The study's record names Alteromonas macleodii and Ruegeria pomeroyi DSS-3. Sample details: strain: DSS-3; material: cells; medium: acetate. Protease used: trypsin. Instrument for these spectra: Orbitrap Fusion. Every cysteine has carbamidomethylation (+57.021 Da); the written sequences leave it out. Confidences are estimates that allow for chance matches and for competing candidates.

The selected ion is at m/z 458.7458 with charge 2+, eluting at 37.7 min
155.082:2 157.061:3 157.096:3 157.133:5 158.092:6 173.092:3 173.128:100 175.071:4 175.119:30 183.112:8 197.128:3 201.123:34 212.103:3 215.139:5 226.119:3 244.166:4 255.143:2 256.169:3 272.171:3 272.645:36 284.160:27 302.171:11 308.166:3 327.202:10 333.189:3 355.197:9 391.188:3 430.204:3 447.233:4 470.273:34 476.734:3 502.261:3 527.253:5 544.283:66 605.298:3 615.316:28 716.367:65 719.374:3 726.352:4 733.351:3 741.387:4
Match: SLTAPNGTR
Probability correct: 99%
Modified residues: none
Formula: C37H65N13O14
Precursor mass error: -0.4 ppm
Matched intensity: 82%
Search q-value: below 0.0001
Protein: Cupin type-2 domain-containing protein (SPO2931, Q5LPB7)
Residues: 113-121
Precursor neutral mass: 915.477 Da
Stretches of unproven order: S1-L2, G7-T8
Annotation: int. TA-H2O (155.08) | y1-NH3 (158.09) | int. TA (173.09) | a2 (173.13) | y1 (175.12) | b2-H2O (183.11) | int. LT-H2O (197.13) | b2 (201.12) | int. PN (212.10) | int. LT (215.14) | y5^2 (272.65) | b3-H2O (284.16) | b3 (302.17) | y6^2 (308.17) | y3 (333.19) | b4-H2O (355.20) | y4-NH3 (430.20) | y4 (447.23) | y5-NH3 (527.25) | y5 (544.28) | y6 (615.32) | y7 (716.37)